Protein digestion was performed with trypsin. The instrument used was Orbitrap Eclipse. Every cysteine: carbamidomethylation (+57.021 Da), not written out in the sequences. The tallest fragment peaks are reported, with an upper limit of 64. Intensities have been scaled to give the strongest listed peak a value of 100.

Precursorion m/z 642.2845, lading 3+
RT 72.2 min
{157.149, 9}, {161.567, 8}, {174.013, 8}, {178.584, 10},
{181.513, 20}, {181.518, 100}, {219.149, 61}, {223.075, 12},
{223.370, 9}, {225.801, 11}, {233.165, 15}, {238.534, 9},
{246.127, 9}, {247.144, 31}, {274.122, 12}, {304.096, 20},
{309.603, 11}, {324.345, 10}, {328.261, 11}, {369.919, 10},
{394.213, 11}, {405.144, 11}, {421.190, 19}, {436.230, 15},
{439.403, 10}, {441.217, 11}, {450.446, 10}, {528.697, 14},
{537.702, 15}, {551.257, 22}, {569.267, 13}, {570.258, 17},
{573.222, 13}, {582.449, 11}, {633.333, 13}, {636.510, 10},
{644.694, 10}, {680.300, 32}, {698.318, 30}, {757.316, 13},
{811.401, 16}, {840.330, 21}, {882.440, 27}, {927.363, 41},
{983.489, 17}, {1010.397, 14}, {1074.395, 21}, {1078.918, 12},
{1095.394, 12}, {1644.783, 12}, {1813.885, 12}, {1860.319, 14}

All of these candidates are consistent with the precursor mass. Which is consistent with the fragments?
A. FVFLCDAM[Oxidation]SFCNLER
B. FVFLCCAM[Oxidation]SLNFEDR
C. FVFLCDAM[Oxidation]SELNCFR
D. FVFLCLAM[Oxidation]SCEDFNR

(D)
Counting the matched b and y ions gives 2 for A, 3 for B, 2 for C and 10 for D.

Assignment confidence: high
Peak labels: 436.230: y3 | 551.257: y4 | 680.300: y5 | 840.330: y6 | 927.363: y7 | 1074.395: y8 | 537.702: y8^2+ | 573.222: y9^2+ | 247.144: b2 | 394.213: b3 | 1010.397: y8-CH4SO | 528.697: y8-H2O^2+ | 757.316: y12-H2O^2+ | 219.149: a2 | 421.190: internal-FLC